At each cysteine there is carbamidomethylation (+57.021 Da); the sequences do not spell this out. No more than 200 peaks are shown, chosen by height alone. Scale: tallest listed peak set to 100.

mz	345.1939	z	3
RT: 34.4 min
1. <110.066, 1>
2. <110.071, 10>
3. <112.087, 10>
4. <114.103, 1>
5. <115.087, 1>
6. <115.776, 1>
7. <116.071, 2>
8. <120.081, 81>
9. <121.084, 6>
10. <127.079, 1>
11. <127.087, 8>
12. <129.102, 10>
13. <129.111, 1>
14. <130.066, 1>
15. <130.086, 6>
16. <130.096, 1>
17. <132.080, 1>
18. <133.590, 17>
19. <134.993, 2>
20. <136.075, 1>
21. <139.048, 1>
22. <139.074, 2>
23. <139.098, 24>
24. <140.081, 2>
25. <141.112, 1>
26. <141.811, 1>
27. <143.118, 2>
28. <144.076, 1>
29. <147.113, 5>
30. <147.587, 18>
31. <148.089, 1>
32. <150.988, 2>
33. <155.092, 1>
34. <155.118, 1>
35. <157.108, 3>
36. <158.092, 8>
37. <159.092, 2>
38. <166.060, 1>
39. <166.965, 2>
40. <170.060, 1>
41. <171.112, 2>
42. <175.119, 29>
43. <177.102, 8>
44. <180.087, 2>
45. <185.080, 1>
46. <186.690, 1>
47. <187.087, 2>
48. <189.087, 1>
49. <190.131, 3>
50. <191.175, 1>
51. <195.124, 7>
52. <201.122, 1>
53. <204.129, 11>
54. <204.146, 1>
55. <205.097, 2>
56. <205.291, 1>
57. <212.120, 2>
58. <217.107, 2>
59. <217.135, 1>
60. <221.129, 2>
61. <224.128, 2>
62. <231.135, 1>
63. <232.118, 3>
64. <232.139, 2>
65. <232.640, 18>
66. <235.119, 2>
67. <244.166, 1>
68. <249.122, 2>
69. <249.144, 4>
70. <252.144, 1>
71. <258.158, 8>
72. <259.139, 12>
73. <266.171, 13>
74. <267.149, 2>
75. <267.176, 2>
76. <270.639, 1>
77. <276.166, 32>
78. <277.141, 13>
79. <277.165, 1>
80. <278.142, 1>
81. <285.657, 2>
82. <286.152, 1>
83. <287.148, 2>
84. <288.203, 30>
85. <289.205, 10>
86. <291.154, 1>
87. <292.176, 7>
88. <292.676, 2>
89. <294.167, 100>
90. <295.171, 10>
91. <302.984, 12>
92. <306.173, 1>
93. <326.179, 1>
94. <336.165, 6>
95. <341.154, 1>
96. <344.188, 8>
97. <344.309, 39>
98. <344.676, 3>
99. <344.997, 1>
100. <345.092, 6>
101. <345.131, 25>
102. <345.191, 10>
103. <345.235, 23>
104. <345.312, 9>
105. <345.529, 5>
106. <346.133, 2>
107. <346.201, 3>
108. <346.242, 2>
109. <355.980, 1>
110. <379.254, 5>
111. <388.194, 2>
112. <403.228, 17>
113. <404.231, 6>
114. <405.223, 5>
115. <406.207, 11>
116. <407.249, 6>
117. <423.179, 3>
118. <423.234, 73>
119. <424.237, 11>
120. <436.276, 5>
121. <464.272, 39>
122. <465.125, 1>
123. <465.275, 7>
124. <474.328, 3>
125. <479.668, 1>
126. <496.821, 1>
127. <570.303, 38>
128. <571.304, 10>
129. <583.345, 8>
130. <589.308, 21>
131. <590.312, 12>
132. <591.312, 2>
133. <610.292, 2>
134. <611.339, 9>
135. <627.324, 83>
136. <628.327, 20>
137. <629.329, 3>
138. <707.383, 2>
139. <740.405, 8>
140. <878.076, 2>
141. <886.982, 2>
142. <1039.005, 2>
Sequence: RHLGFFTR (confidence 0.99)
Elemental formula: C48H72N16O10
Calculated monoisotopic mass: 1032.5617 Da
Error: -1.8 ppm
Measured neutral mass: 1032.560 Da
Annotated peaks:
294.167 → b2
627.324 → y5
120.081 → imm F
423.234 → y3
464.272 → b4
570.303 → y4
276.166 → y2
175.119 → y1
628.327 → y5 isotope
147.587 → b2^2+
232.640 → b4^2+
266.171 → a2
277.141 → b2-17
259.139 → y2-17
204.129 → b3^2+
424.237 → y3 isotope
406.207 → y3-17
110.071 → imm H
112.087 → imm R-17
295.171 → b2 isotope
571.304 → y4 isotope
611.339 → b5
177.102 → internal GF-28
158.092 → y1-17
740.405 → y6
258.158 → y2-18
583.345 → a5
195.124 → b3-18^2+
465.275 → b4 isotope
407.249 → b3
121.084 → imm F isotope
405.223 → y3-18
379.254 → a3
436.276 → a4
157.108 → y1-18
629.329 → y5 2nd isotope
139.074 → b2-17^2+
212.120 → y3^2+
249.122 → internal FT
610.292 → y5-17
224.128 → b4-17^2+
267.176 → a2 isotope
171.112 → internal LG
285.657 → y4^2+
143.118 → internal LG-28
205.097 → internal GF
221.129 → internal FT-28
306.173 → b5^2+
148.089 → b2^2+ isotope
278.142 → b2-17 isotope

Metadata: The material is from Homo sapiens. MS2 fragmentation method: HCD.